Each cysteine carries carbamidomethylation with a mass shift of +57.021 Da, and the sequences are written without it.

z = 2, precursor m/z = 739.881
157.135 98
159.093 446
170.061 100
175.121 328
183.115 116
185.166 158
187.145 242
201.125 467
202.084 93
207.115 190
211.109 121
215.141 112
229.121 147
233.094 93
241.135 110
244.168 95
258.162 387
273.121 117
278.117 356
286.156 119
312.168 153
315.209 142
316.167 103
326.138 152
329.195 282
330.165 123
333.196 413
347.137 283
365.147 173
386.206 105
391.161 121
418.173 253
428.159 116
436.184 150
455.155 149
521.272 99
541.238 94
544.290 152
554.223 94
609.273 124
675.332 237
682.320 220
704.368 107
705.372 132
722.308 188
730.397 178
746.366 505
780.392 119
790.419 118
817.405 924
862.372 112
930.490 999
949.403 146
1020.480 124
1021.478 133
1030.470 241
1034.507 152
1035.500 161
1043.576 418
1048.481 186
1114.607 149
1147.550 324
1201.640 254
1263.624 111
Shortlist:
1. YNSAIIAAMSQPGR: almost certain
Formula: C63H103N19O20S
Monoisotopic mass: 1477.7347 Da
Share of listed intensity explained: 44%
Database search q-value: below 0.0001
Protein's organism: Bombyx mori
Precursor neutral mass: 1477.747 Da
Fragment ions: 175.121 (y1); 202.084 (internal NS); 273.121 (internal NSA); 278.117 (b2); 312.168 (y3-NH3); 329.195 (y3); 347.137 (b3-H2O); 365.147 (b3); 386.206 (internal NSAI); 418.173 (b4-H2O); 436.184 (b4); 544.290 (y5); 675.332 (y6); 746.366 (y7); 817.405 (y8); 930.490 (y9); 1043.576 (y10); 1114.607 (y11); 1201.640 (y12)

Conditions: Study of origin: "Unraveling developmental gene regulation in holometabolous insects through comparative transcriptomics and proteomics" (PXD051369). The sample is from Bombyx mori. The sample: material: whole animal; time: egg, freshly laid (white); stage: egg. Digestion was done with trypsin. Which instrument and fragmentation? Orbitrap Exploris 480 and HCD.